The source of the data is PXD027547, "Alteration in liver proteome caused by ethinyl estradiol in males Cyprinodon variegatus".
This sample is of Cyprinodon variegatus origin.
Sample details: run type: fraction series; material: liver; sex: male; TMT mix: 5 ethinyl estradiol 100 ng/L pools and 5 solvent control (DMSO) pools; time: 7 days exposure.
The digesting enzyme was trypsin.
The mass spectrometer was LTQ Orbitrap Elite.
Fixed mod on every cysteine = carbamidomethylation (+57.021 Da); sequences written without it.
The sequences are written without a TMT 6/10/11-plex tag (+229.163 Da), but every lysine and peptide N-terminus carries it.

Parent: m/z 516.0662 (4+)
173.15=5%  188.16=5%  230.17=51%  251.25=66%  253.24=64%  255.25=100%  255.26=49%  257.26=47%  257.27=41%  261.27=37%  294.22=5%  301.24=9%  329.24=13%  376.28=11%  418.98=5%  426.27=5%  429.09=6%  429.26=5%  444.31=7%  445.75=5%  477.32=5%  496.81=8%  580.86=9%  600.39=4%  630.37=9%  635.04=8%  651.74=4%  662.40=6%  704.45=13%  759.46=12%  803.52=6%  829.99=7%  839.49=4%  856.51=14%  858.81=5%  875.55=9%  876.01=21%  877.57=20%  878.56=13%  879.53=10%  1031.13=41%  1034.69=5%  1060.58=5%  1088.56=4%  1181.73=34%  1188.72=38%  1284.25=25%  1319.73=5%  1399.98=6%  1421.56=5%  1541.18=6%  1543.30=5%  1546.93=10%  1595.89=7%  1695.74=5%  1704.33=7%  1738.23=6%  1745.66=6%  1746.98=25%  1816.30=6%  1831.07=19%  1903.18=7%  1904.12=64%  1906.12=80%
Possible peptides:
1. KYELGRPPANTK (highly likely)
PTMs: only the fixed ones
Calculated monoisotopic mass: 2060.2351 Da
Mass error: +0.3 ppm
Backbone bonds with an ion: 8 of 11
Organism: Cyprinodon variegatus
Measured neutral mass: 2060.236 Da
Labelled peaks:
- 376.28: y1
- 477.32: y2
- 662.40: y4
- 759.46: y5
- 856.51: y6
- 294.22: b1^2
- 879.53: b3
- 496.81: b4^2
- 839.49: y6-NH3
- 1188.72: b6-NH3
- 1031.13: p^2
- 230.17: tag ion